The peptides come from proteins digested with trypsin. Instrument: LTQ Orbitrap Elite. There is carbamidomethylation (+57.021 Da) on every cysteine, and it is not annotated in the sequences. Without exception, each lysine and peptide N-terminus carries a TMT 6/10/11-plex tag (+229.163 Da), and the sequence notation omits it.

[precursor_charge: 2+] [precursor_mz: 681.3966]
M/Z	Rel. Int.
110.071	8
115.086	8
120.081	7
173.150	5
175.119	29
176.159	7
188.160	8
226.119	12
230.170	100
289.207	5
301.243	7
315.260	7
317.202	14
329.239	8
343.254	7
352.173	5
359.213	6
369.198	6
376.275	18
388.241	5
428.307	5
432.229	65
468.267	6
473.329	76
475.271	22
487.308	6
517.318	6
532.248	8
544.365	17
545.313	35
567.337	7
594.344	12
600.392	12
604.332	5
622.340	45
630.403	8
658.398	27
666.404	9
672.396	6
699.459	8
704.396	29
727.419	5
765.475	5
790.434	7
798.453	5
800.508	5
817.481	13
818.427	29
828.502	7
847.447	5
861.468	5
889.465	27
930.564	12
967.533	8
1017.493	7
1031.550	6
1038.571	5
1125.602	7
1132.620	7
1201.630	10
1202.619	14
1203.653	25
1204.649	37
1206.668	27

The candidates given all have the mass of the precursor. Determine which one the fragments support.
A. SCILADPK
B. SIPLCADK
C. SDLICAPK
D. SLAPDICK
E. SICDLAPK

The answer is C.

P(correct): 99%
Fragment ions:
- intact tag, 230.170
- a1, 289.207
- b1, 317.202
- y1, 376.275
- b2, 432.229
- y2, 473.329
- a3, 517.318
- y3, 544.365
- b3, 545.313
- a4, 630.403
- b4, 658.398
- p-H2O++, 672.396
- y4, 704.396
- a5, 790.434
- y5, 817.481
- b5, 818.427
- a6, 861.468
- b6, 889.465
- y6, 930.564